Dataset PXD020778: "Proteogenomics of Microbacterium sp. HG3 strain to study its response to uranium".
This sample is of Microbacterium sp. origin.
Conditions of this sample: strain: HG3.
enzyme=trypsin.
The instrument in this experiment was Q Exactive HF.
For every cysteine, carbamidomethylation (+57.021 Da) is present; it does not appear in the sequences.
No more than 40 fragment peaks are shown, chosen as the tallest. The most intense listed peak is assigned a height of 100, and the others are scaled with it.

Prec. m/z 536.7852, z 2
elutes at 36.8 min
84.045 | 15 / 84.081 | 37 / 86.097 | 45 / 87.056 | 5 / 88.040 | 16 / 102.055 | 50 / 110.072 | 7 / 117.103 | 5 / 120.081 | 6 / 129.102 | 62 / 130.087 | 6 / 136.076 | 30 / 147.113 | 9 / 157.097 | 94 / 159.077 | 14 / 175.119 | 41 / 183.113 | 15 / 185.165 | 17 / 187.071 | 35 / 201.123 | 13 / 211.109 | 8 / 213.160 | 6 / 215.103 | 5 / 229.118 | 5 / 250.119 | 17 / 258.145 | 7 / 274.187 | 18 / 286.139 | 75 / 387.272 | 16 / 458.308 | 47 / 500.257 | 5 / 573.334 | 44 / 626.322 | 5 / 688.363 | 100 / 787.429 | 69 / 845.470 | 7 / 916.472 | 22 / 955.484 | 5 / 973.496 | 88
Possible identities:
#1 VGEVDDALVR (secure)
Precursor mass error: -0.2 ppm; Matched intensity: 86%; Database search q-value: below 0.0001; Observed mass: 1071.556 Da
Annotation: 688.36 -> y6, 157.10 -> b2, 973.50 -> y9, 286.14 -> b3, 787.43 -> y7, 129.10 -> a2, 102.06 -> imm. E, 458.31 -> y4, 86.10 -> imm. L/I, 573.33 -> y5, 175.12 -> y1, 187.07 -> int GE, 916.47 -> y8, 274.19 -> y2, 185.17 -> int LV-CO, 88.04 -> imm. D, 387.27 -> y3, 84.05 -> imm. E-H2O, 159.08 -> int GE-CO, 201.12 -> int EV-CO, 211.11 -> int EV-H2O, 258.15 -> a3, 213.16 -> int LV, 229.12 -> int EV, 955.48 -> y9-H2O, 215.10 -> int VD